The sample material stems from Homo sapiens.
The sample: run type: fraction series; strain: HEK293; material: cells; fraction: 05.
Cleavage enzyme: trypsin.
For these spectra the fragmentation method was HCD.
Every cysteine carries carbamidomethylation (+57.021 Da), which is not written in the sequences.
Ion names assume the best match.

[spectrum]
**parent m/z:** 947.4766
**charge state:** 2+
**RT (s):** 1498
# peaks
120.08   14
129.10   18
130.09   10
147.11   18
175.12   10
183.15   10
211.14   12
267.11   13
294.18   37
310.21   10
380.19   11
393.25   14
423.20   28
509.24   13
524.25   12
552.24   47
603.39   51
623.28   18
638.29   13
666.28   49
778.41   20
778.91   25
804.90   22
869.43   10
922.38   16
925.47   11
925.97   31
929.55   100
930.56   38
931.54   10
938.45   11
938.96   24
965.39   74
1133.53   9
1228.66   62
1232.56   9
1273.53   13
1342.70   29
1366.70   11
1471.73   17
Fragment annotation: 929.55 y8, 965.39 b8, 1228.66 y11, 603.39 y5, 666.28 b5, 552.24 b4, 294.18 y2, 1342.70 y12, 423.20 b3, 938.96 parent-NH3²⁺, 804.90 y14²⁺, 129.10 a1, 147.11 y1, 1471.73 y13, 393.25 y3, 120.08 immonium F, 267.11 EH internal, 1273.53 b11-H2O, 638.29 a5, 211.14 PL internal, 524.25 a4, 130.09 y1-NH3, 869.43 y15²⁺, 310.21 PLV internal, 183.15 PL-CO internal
Best candidate: (+43.01)-LEHENPSDPQTPLVFK
Assignment confidence: very strong, 99%
Modifications: carbamylation on the N-terminus
Formula: C84H128N22O28
From protein: Presequence protease, mitochondrial (PITRM1, Q5JRX3)